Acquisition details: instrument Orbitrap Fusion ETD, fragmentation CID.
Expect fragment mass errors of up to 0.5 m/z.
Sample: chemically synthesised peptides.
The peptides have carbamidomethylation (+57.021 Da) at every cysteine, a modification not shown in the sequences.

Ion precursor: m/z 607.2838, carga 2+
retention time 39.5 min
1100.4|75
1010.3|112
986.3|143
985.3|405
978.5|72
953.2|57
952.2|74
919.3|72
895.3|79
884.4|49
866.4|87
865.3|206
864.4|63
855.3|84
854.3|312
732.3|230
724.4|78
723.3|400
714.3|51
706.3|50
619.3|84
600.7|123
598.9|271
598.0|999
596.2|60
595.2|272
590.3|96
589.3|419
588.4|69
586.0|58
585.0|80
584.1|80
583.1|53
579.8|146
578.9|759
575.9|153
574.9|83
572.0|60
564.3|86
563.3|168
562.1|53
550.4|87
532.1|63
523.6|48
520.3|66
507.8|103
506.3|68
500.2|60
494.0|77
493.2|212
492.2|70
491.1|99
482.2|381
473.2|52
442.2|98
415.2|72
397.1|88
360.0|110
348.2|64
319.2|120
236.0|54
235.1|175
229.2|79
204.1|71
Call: LDMMQIYDGK
Match confidence: 99%
Alternatives: none
Modified residues: none | Matched intensity: 50% | Peptide ends: one end was not made by the enzyme | Order not shown by the fragments: G9-K10
Marked peaks:
598.0: precursor-H2O++
985.3: y(8)+
723.3: y(6)+
482.2: y(4)+
854.3: y(7)+
595.2: y(5)+
732.3: b(6)+
493.2: y(8)++
986.3: y(8)+ iso1
319.2: y(3)+
1010.3: b(8)+
360.0: b(3)+
491.1: b(4)+
855.3: y(7)+ iso1
619.3: b(5)+
229.2: b(2)+
895.3: b(7)+
724.4: y(6)+ iso1
1100.4: y(9)+
204.1: y(2)+
596.2: y(5)+ iso1
473.2: b(4)-H2O+
714.3: b(6)-H2O+
706.3: y(6)-NH3+